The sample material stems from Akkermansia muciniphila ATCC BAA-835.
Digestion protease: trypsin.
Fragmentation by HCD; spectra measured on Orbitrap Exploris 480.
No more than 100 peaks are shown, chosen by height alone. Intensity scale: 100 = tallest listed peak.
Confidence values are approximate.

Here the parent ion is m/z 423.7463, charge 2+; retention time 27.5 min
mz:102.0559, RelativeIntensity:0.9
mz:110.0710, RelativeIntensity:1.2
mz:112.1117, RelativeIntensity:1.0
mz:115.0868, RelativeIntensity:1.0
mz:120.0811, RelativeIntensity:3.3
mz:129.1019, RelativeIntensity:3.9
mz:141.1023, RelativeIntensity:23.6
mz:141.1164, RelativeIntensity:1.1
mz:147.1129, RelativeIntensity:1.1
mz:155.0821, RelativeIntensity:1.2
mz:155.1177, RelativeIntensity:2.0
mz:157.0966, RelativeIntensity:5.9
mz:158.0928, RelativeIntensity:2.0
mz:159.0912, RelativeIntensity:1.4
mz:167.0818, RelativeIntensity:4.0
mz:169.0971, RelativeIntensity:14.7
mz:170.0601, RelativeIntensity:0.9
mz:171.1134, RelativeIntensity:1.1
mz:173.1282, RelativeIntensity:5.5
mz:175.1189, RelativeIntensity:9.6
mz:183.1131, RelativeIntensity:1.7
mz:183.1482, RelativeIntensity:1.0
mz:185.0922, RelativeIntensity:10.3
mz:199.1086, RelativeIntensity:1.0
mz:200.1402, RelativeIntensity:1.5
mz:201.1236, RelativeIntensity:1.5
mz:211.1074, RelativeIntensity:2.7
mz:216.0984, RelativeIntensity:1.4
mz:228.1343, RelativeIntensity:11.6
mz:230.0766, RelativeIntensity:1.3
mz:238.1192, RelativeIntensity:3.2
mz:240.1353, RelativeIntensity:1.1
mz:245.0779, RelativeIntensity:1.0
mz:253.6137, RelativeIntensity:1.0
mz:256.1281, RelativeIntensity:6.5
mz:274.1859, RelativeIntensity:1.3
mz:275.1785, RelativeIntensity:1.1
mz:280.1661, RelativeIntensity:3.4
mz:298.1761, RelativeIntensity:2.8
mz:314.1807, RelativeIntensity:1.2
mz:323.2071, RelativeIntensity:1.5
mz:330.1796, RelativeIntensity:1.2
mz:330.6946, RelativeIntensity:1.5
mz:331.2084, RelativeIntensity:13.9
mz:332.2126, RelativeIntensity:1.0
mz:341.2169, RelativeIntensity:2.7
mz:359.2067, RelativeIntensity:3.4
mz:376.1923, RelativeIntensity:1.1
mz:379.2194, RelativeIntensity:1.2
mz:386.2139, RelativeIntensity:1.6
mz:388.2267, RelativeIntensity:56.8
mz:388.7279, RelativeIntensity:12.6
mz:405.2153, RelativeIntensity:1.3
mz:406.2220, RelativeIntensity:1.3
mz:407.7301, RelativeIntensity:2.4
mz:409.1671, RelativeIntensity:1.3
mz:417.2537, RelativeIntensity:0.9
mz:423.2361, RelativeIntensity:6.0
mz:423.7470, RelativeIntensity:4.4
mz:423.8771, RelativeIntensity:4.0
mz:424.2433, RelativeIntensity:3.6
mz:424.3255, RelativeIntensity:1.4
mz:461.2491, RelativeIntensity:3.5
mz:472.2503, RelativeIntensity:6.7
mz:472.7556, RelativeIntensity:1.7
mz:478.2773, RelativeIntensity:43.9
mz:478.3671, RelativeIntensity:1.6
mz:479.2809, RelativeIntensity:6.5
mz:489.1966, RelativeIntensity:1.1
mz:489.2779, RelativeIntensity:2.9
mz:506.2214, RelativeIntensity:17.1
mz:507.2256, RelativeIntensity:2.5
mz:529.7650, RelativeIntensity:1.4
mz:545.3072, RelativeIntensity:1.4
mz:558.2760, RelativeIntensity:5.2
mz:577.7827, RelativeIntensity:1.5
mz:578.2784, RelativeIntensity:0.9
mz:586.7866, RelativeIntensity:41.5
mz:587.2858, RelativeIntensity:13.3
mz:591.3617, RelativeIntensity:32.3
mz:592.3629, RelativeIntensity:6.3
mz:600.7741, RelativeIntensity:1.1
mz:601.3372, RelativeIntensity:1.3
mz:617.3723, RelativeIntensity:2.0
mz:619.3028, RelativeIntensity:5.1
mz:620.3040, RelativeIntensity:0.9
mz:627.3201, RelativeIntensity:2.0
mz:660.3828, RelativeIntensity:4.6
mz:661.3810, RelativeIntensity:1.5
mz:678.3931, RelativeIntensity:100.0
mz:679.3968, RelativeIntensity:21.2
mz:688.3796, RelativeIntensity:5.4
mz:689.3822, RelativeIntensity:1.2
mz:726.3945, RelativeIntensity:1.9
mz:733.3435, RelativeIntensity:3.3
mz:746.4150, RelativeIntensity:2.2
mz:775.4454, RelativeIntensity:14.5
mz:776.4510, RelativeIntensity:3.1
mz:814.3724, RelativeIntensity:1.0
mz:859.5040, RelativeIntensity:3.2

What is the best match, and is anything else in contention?
APSLFGVR (confident, 99%)

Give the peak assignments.
- 120.0811: imm(F)
- 129.1019: int GV-CO
- 141.1023: a2
- 157.0966: int GV
- 158.0928: y1-NH3
- 167.0818: int PS-H2O
- 169.0971: b2
- 173.1282: int SL-CO
- 175.1189: y1
- 183.1131: int SL-H2O
- 185.0922: int PS
- 201.1236: int SL
- 228.1343: a3
- 238.1192: b3-H2O
- 256.1281: b3
- 274.1859: y2
- 280.1661: int PSL-H2O
- 298.1761: int PSL
- 314.1807: y3-NH3
- 330.6946: y6-H2O^2
- 331.2084: y3
- 332.2126: y3 isotope
- 379.2194: y7-H2O^2
- 388.2267: y7^2
- 388.7279: y7^2 isotope
- 405.2153: int SLFG
- 423.7470: p^2
- 461.2491: y4-NH3
- 478.2773: y4
- 479.2809: y4 isotope
- 591.3617: y5
- 592.3629: y5 isotope
- 601.3372: int PSLFGV
- 660.3828: y6-H2O
- 661.3810: y6-H2O isotope
- 678.3931: y6
- 679.3968: y6 isotope
- 775.4454: y7
- 776.4510: y7 isotope